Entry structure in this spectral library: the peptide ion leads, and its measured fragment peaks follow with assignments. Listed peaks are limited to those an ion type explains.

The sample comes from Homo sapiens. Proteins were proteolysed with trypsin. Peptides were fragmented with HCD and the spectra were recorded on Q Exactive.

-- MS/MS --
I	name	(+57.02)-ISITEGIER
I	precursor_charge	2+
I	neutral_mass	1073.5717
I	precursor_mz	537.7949
   Product m/z      rel. int.            Ion
       143.118           1.00             a1
       904.474           0.31             y8
       817.443           0.25             y7
       704.358           0.21             y6
       240.134           0.20         b2-H2O
       175.119           0.12             y1
       258.145           0.11             b2
       230.150           0.10             a2
       474.268           0.09             y4
       603.311           0.06             y5
       353.219           0.04         b3-H2O
       158.092           0.03         y1-NH3
       102.055           0.03          Imm-E
       886.461           0.03         y8-H2O
       243.134           0.02    internal IE
       215.139           0.02    internal IT
Chance of being right: 85%

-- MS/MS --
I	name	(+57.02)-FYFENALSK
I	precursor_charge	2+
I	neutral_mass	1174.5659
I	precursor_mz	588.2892
   Product m/z      rel. int.            Ion
       177.102           1.00             a1
       340.166           0.40             a2
       808.420           0.31             y7
       120.081           0.21          Imm-F
       136.076           0.16          Imm-Y
       971.483           0.08             y8
       661.354           0.08             y6
       129.103           0.08         y1-H2O
       234.145           0.08             y2
       147.113           0.07             y1
       462.200           0.06  internal FENA
       368.160           0.05             b2
       532.310           0.05             y5
       347.229           0.05             y3
       130.086           0.05         y1-NH3
       391.161           0.04   internal FEN
       315.129           0.03   internal ENA
       277.118           0.03    internal FE
       418.266           0.03             y4
       102.055           0.02          Imm-E
       216.134           0.02         y2-H2O
Chance of being right: 85%

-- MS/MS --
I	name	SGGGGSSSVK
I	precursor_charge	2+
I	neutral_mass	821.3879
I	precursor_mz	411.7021
   Product m/z      rel. int.            Ion
       145.061           1.00             b2
       678.343           0.68             y8
       117.066           0.67             a2
       735.364           0.38             y9
       621.321           0.37             y7
       564.299           0.27             y6
       147.113           0.26             y1
       115.050           0.25    internal GG
       202.083           0.20             b3
       129.102           0.16         y1-H2O
       130.086           0.15         y1-NH3
       420.246           0.10             y4
       507.278           0.10             y5
       184.071           0.09         b3-H2O
       246.182           0.08             y2
       333.214           0.08             y3
       302.159           0.08       y7-H2O²⁺
       259.103           0.07             b4
       172.072           0.06   internal GGG
       127.050           0.05         b2-H2O
       339.674           0.04           y8²⁺
       402.693           0.03 precursor-H2O²⁺
       241.093           0.03         b4-H2O
       660.332           0.03         y8-H2O
Chance of being right: 99%

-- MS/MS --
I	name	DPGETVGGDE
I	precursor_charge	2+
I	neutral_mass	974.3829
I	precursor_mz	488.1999
   Product m/z      rel. int.            Ion
       148.061           1.00             y1
       130.050           0.45         y1-H2O
       102.055           0.42          Imm-E
       263.087           0.30             y2
       245.077           0.25         y2-H2O
       284.124           0.23   internal PGE
       230.077           0.22   internal GGD
       500.199           0.21             b5
       482.189           0.19         b5-H2O
       399.151           0.18             b4
       599.269           0.17             b6
       581.258           0.17         b6-H2O
       270.109           0.14             b3
       213.087           0.13             b2
       115.050           0.12    internal GG
       173.056           0.12    internal GD
       185.092           0.11             a2
       385.173           0.10  internal PGET
       155.082           0.09    internal PG
       713.312           0.08             b8
       656.286           0.08             b7
       201.124           0.07    internal TV
       173.128           0.06 internal TV-CO
       371.156           0.06             a4
       377.130           0.06             y4
       828.341           0.05             b9
       359.120           0.05         y4-H2O
Chance of being right: 99%